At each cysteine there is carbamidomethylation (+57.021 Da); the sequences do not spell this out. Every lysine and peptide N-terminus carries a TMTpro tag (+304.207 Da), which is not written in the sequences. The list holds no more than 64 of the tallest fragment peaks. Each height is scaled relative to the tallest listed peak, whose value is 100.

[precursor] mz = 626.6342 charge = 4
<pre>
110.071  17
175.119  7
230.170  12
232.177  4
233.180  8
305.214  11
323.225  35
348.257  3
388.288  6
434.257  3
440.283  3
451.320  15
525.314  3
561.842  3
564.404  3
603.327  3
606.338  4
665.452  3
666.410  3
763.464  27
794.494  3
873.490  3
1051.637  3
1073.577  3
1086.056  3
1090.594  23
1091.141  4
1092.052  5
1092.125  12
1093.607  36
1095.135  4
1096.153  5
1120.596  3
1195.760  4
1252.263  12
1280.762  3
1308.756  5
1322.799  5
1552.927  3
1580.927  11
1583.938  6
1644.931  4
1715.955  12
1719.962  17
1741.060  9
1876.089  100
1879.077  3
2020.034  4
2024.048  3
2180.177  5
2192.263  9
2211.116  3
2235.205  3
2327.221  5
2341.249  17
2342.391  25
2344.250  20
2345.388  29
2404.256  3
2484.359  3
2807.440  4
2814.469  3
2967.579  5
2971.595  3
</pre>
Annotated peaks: 451.32 = y1 | 666.41 = y3 | 763.46 = y4 | 1195.76 = y5 | 1051.64 = b4 | 561.84 = b5^2 | 1308.76 = b6 | 1741.06 = b7 | 1280.76 = a6 | 1252.26 = parent^2 | 305.21 = tag ion
Potential peptides:
1. KAENAWKPSQK (confidence 90%)
Modified residues: only the fixed ones; Elemental formula: C89[13C]28H191N21[15N]8O29; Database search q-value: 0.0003; Order taken from the database: K1-N4, S9-Q10

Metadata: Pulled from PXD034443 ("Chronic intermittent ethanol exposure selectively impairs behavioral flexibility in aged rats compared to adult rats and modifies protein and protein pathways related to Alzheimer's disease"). Organism: Rattus norvegicus. Sample details: material: hippocampus; time: aged (70 weeks old at start); tmt mix: ethanol gavage and water gavage rats; fraction: 20. The proteins underwent trypsin digestion. Spectrometer: Q Exactive HF.